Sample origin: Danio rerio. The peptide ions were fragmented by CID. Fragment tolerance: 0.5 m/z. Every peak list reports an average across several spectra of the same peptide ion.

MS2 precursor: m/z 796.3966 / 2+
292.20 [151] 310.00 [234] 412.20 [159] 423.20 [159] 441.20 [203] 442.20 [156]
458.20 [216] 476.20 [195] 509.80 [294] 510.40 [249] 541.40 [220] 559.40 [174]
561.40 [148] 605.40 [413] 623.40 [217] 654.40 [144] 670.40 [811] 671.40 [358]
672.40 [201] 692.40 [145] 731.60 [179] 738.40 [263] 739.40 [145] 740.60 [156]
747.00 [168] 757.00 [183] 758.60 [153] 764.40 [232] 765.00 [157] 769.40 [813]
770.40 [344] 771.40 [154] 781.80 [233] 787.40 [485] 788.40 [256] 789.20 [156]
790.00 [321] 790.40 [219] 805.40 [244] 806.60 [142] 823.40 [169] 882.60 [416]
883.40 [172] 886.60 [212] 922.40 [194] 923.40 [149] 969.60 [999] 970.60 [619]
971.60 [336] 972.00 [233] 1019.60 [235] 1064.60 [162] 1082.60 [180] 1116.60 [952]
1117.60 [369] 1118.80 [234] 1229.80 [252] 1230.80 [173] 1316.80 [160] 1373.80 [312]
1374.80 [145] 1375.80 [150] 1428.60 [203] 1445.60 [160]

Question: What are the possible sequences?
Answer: AM[Oxidation]GSLFSLVC[Carbamidomethyl]SLYK
Certainty: very high, 99%
Competing matches: -

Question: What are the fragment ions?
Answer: y2-H2O 292.20; y3 423.20; b5-H2O 458.20; b5 476.20; y4 510.40; b6-H2O 605.40; b6 623.40; y5 670.40; y5 isotope 671.40; b7-H2O 692.40; y6 769.40; y6 isotope 770.40; precursor-H2O(2+) 787.40; b8-H2O 805.40; b8-H2O isotope 806.60; b8 823.40; y7 882.60; y7 isotope 883.40; b9 922.40; y8 969.60; y8 isotope 970.60; b10-H2O 1064.60; b10 1082.60; y9 1116.60; y9 isotope 1117.60; y10 1229.80; y10 isotope 1230.80; y11 1316.80; y12 1373.80; y12 isotope 1374.80; b13 1445.60

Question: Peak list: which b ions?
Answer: b5, b6, b8, b9, b10 and b13.